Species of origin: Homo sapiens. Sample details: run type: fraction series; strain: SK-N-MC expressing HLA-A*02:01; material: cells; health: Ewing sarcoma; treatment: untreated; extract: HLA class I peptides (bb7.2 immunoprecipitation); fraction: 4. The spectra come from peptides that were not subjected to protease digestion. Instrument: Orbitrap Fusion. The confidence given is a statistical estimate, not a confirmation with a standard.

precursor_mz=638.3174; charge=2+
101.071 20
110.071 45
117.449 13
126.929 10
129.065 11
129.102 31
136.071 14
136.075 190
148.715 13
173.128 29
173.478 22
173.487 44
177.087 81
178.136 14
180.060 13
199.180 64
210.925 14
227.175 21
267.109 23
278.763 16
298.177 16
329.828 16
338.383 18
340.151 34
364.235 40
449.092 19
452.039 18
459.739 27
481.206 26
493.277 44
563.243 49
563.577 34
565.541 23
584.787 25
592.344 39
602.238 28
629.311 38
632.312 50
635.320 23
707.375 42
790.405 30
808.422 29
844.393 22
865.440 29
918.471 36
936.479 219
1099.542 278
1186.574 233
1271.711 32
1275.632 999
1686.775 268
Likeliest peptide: LLHEVDTQYSA [99%]
Precursor error: +4.7 ppm | Share of listed intensity explained: 46% | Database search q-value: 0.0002 | Protein match: Cerebellar degeneration-related protein 2 (CDR2, Q01850) | Position in protein: 345-355 | Protein's organism: Homo sapiens | Neutral mass: 1274.620 Da | Stretches of unproven order: none
Peaks accounted for: 177.09 y2 +SA, 340.15 y3 +Y, 227.18 b2 +LL, 364.24 b3 +H, 493.28 b4 +E, 592.34 b5 +V, 707.38 b6 +D, 808.42 b7 +T, 936.48 b8 +Q, 1099.54 b9 +Y, 1186.57 b10 +S, 790.41 b7-H2O, 918.47 b8-H2O, 459.74 b8-H2O++, 584.79 b10-H2O++, 199.18 a2, 629.31 p-H2O++, 267.11 internal HE, 481.21 internal HEVD, 101.07 immonium Q, 110.07 immonium H, 136.08 immonium Y